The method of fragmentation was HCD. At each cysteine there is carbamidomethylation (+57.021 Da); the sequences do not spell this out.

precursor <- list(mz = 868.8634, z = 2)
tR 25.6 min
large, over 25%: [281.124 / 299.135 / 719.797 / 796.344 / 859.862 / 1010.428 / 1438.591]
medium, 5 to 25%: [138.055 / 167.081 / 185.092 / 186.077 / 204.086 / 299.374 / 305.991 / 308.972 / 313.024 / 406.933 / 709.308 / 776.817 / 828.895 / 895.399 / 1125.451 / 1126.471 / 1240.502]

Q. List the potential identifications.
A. {"PSNPTDDDVSSGSSSER": "99%"}

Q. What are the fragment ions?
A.
167.08 b2-H2O+
185.09 b2+
281.12 b3-H2O+
299.14 b3+
709.31 y7+
719.80 y14++
776.82 y15++
796.34 y8+
859.86 parent-H2O++
895.40 y9+
1010.43 y10+
1125.45 y11+
1240.50 y12+
1438.59 y14+

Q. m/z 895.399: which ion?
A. Assignment for m/z 895.399: y9+, i.e. the last 9 residues (VSSGSSSER), charge 1+.

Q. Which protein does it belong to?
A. CD44 antigen (CD44, P16070), residues 170 to 186.

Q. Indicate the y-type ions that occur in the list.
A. y7, y8, y9, y10, y11, y12, y14 and y15.

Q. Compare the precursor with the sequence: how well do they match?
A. The theoretical m/z is 868.8639, which gives an error of -0.6 ppm.